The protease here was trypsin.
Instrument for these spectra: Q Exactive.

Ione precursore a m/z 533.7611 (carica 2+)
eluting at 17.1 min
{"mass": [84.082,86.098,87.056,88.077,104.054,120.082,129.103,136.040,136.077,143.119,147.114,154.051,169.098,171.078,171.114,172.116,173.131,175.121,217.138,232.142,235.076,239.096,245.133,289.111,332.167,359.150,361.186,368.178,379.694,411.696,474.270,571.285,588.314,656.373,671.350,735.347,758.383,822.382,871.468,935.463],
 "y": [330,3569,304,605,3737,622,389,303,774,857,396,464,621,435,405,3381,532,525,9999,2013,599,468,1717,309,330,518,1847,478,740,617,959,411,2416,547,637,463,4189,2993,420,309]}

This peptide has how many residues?
A total of 9 residues.

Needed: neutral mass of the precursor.
Take the m/z, subtract 1.00728, multiply what remains by 2, and you get 1065.508 Da.

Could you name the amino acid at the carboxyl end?
It is arginine (R).

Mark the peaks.
ion	m/z
y1	175.121
y2	232.142
y3	361.186
y4	474.270
y5	588.314
y6	735.347
y6++	368.178
y7	822.382
y7++	411.696
y8	935.463
b2	245.133
b3	332.167
y5-NH3	571.285
y6-CH4SO	671.350
y7-CH4SO	758.383
y7-CH4SO++	379.694
y8-CH4SO	871.468
a2	217.138
int(SM[Oxidation])	235.076
imm. L/I	86.098
imm. N	87.056
imm. M	104.054

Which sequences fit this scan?
MLSM[Oxidation]NIEGR
Estimated confidence: 99%

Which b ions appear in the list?
b2 and b3.